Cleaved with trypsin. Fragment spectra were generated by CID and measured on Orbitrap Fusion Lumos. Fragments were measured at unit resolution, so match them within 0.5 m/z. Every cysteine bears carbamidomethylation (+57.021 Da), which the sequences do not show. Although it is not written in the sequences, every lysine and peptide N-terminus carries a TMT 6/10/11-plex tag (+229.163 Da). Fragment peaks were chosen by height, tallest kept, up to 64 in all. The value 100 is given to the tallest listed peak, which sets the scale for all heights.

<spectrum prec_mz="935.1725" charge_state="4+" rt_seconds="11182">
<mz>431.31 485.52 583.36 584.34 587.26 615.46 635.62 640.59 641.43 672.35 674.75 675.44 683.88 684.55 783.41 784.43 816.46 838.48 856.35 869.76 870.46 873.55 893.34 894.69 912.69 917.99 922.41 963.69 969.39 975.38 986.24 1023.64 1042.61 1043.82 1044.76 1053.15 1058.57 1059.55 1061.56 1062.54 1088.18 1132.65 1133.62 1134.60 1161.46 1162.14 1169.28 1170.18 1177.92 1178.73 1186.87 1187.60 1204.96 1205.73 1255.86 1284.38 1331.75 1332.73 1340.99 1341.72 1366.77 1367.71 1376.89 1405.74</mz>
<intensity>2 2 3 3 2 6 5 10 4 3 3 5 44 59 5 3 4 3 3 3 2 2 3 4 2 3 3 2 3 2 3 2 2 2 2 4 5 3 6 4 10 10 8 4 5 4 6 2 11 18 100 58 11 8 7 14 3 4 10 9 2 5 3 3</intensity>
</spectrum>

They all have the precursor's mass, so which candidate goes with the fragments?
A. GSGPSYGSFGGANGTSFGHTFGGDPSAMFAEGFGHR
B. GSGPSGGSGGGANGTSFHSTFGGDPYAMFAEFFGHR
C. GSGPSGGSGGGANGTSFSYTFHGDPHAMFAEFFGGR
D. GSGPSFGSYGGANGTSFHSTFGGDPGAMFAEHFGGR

C

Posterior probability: 99%
Labelled peaks: 431.31 is b3, 583.36 is y5, 615.46 is b5, 672.35 is b6, 683.88 is y12²⁺, 783.41 is y7, 784.43 is y7+i, 816.46 is b8, 838.48 is y15²⁺, 873.55 is b9, 1058.57 is b12, 1059.55 is b12+i, 1061.56 is y9, 1062.54 is y9+i, 1132.65 is y10, 1133.62 is y10+i, 1177.92 is b24-H2O²⁺ or b24-NH3²⁺, 1186.87 is b24²⁺, 1204.96 is y21²⁺, 1340.99 is y24²⁺, 1366.77 is y12